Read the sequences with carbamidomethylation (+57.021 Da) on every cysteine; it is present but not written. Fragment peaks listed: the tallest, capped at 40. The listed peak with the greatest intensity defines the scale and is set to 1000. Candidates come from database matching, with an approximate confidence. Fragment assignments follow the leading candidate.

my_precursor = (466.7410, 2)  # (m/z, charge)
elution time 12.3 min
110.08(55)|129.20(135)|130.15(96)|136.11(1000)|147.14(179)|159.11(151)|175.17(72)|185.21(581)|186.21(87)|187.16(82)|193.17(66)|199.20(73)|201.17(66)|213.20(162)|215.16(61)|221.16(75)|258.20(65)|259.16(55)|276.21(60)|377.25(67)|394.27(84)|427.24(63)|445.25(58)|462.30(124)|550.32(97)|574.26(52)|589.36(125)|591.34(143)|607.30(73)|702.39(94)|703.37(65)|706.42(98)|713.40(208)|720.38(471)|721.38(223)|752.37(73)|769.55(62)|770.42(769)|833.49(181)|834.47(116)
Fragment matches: y1+ +K = 147.14 | y2+ +E = 276.21 | y3+ +W = 462.30 | y4+ +E = 591.34 | y5+ +E = 720.38 | y6+ +I = 833.49 | b2+ +VI = 213.20 | y1-H2O+ = 129.20 | y2-H2O+ = 258.20 | y3-NH3+ = 445.25 | y4-NH3+ = 574.26 | y5-H2O+ = 702.39 | a2+ = 185.21 | imm(W) = 159.11 | y5+ M+1 = 721.38 | y6+ M+1 = 834.47
Candidate: VIEEWEK
How sure: 0.99
Mods: none; Theoretical neutral mass: 931.4651 Da; Precursor mass error: +2.5 ppm; Matched intensity: 44%; Bond coverage: 6 of 6; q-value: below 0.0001; Source protein: Endonuclease GajA/Old nuclease/RecF-like AAA domain-containing protein (Nmar_1398, A9A3N2); Residues: 189-195; Observed mass: 931.467 Da; Residues the ladder does not order: none

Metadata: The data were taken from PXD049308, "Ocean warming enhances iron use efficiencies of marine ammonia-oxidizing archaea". The biological material was derived from Nitrosopumilus maritimus SCM1. Recorded for this sample: strain: SCM1; material: whole cells; medium: trace metal clean medium with 1 mM ammonia. Protein digestion was performed with trypsin. Instrument: Orbitrap Fusion. Fragment tolerance: 0.5 m/z.